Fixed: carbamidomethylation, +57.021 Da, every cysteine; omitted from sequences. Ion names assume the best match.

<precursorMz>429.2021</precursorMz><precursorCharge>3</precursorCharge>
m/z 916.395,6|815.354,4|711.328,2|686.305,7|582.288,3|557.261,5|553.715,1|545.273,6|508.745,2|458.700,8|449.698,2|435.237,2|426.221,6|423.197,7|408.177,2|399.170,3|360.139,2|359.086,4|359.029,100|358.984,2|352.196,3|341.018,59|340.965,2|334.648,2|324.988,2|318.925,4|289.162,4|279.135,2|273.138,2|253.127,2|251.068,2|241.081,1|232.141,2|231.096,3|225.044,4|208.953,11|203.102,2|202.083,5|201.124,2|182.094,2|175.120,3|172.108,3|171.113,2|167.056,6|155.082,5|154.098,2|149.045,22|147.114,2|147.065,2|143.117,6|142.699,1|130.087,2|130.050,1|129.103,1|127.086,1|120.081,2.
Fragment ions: 172.108 a2 | 175.120 y1 | 182.094 b2-H2O | 253.127 b3-H2O | 279.135 y4 2+ | 289.162 y2 | 334.648 y5-H2O 2+ | 352.196 b4-H2O | 360.139 int(TEE) | 399.170 y6-H2O 2+ | 408.177 y6 2+ | 423.197 precursor-H2O 3+ | 426.221 y3 | 449.698 y7-H2O 2+ | 458.700 y7 2+ | 557.261 y4 | 582.288 b6-H2O | 686.305 y5 | 711.328 b7-H2O | 815.354 y6 | 916.395 y7
Best match: QAAVTEEMHNR
Confidence: 99%
Next best: none in contention
Mods: none
Formula: C51H84N18O19S
Precursor error: -2.8 ppm
Matched intensity: 21%
Bonds covered: 7 of 10
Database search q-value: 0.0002
Observed mass: 1284.584 Da

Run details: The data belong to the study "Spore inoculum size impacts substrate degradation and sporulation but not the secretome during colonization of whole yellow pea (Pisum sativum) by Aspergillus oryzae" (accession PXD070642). Organisms in this study: Lathyrus oleraceus and Aspergillus oryzae RIB40. Sample conditions: material: aqueous extract of colonized pea; time: 7 days; medium: whole yellow pea (solid-state fermentation). Enzyme used for proteolysis: trypsin. Measured on Orbitrap Exploris 480.